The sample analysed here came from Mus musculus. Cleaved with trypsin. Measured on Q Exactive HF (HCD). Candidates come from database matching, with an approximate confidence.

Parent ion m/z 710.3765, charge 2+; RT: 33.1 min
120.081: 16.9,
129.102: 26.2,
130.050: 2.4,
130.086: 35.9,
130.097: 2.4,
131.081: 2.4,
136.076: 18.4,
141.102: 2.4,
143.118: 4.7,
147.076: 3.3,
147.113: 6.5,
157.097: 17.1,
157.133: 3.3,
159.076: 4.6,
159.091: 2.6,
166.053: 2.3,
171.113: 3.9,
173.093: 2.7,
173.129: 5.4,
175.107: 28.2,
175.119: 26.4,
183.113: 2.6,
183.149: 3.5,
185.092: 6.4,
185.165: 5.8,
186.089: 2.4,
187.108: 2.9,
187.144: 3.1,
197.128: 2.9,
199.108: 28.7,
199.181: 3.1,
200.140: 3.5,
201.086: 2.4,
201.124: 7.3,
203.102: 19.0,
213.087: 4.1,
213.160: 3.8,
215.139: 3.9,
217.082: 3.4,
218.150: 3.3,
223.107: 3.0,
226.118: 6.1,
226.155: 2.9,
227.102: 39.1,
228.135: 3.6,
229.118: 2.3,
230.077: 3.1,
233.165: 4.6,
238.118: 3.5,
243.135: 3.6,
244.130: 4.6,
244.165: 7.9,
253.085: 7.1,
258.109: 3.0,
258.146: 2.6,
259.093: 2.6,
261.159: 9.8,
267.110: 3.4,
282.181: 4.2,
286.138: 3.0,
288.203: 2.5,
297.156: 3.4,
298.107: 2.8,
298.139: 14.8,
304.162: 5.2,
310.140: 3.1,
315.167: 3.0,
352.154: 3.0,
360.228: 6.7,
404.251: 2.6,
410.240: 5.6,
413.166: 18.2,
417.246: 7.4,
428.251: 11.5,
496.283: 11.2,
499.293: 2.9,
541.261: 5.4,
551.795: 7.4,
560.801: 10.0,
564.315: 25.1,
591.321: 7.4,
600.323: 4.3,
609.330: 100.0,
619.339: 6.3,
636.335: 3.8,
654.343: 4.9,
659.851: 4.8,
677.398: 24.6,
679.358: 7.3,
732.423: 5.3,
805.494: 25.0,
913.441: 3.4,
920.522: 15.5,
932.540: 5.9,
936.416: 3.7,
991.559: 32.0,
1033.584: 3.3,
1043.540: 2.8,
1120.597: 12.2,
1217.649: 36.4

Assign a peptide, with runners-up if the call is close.
1. TTPEADKIFLER - 0.99

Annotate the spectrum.
- y1, 175.119
- y2, 304.162
- y3, 417.246
- y4, 564.315
- y5, 677.398
- y6, 805.494
- y7, 920.522
- y8, 991.559
- y8 2+, 496.283
- y9, 1120.597
- y9 2+, 560.801
- y10, 1217.649
- y10 2+, 609.330
- y11 2+, 659.851
- b2, 203.102
- y9-H2O 2+, 551.795
- y10-H2O 2+, 600.323
- b2-H2O, 185.092
- a2, 175.107
- internal-TP-CO, 171.113
- internal-EA-CO, 173.093
- internal-TP, 199.108
- internal-EA, 201.086
- internal-LE-CO, 215.139
- internal-PE, 227.102
- internal-IF-CO, 233.165
- internal-LE, 243.135
- internal-DK, 244.130
- internal-IF, 261.159
- internal-PEA, 298.139
- internal-ADK, 315.167
- internal-PEAD, 413.166
- internal-ADKI, 428.251
- internal-PEADK, 541.261
- internal-PEADKI, 654.343
- imm. F, 120.081